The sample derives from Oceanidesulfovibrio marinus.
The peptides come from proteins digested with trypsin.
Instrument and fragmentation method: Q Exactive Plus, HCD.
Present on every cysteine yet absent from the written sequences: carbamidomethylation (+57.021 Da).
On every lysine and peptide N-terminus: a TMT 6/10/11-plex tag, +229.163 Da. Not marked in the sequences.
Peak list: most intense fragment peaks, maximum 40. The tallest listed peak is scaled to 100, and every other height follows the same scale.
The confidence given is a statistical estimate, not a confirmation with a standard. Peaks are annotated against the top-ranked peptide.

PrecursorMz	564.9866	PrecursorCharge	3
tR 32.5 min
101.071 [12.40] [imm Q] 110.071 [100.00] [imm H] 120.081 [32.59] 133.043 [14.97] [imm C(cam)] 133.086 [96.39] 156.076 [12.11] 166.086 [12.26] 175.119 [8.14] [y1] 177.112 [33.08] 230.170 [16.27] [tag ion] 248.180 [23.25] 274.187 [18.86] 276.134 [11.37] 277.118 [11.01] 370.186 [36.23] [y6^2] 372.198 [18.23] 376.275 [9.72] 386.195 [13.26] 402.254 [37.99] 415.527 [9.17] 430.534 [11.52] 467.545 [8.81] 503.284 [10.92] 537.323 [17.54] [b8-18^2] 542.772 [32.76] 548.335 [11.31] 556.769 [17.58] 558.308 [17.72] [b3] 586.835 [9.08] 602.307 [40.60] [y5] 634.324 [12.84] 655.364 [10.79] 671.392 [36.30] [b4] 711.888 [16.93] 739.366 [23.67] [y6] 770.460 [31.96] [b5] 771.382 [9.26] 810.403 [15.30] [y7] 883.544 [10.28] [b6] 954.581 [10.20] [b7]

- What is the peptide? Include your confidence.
  QEALVLAHGICPR
Match confidence: 99%
Other possibilities: none

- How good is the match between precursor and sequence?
  Taking 564.9854 as the calculated m/z, the error equals +2.1 ppm.